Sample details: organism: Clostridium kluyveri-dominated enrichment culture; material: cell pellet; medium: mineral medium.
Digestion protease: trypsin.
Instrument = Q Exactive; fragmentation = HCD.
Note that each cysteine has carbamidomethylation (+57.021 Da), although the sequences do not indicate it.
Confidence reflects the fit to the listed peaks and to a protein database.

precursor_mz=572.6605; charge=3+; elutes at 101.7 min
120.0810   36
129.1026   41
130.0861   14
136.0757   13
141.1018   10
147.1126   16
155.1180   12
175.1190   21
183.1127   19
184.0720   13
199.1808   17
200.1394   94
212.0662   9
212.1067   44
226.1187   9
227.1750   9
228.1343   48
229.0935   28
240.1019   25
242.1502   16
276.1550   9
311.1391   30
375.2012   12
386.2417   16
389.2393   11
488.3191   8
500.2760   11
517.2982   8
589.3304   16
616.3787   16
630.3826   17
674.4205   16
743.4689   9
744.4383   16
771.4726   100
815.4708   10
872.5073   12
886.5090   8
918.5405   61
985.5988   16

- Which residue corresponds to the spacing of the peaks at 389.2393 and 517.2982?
  Spacing 128.0589 -> glutamine (Q), residue mass 128.0586.

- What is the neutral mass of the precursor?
  1714.960 Da, the result of (m/z minus 1.00728) times 3.

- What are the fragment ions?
  147.1126 y1
276.1550 y2
389.2393 y3
517.2982 y4
630.3826 y5
743.4689 y6
872.5073 y7
985.5988 y8
744.4383 y12^2
229.0935 b2
129.1026 y1-H2O
130.0861 y1-NH3
500.2760 y4-NH3
212.0662 b2-NH3
375.2012 int(NIF)
120.0810 imm(F)

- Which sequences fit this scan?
  NNIFNKLEILQIEK
Match confidence: confident
Also possible: none